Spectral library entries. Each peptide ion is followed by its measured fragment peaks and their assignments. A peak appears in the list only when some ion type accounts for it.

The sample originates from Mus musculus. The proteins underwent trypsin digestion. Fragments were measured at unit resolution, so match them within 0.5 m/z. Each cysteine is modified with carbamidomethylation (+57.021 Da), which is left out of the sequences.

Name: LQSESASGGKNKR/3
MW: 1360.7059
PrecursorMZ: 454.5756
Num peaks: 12
175.13 50 y1
373.81 70 y7^2+
380.83 33 b8^2+
409.34 43 y8^2+ or b9^2+
417.28 29 y3
517.27 35 y10^2+ or a5
561.05 97 y11^2+
602.46 45 y5
659.52 54 y6
746.59 100 y7
747.48 49 y7 M+1
904.52 70 y9
Match confidence: very high, 99%

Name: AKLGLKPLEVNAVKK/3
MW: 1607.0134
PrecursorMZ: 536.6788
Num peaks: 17
147.14 27 y1
200.24 41 b2
242.26 13 b5^2+
275.25 26 y2
285.22 15 a3
313.19 16 b3
483.36 13 b5
499.51 20 y9^2+
559.41 20 y5
563.48 24 y10^2+
611.46 12 b6
648.73 29 y12^2+
658.49 21 y6
705.17 82 y13^2+
787.55 15 y7
997.66 100 y9
998.64 71 y9 M+1
Match confidence: very high, 99%

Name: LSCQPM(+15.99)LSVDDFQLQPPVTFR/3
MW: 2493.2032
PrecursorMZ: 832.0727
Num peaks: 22
175.14 7 y1
201.24 5 b2
343.24 7 b3-H2O
358.91 22 y6^2+
423.23 7 y3
489.18 9 b4
522.33 6 y4
619.32 26 y5
620.37 9 y5 M+1
699.45 8 y6-NH3
716.48 100 y6
717.50 26 y6 M+1
733.40 11 b6
827.52 10 y7-NH3
828.59 5 y7-NH3 M+1
844.49 15 y7
845.49 8 y7 M+1
915.45 7 b8-H2O
940.51 5 y8-NH3
957.60 22 y8
958.51 6 y8 M+1
1032.53 7 b9
Match confidence: very high, 99%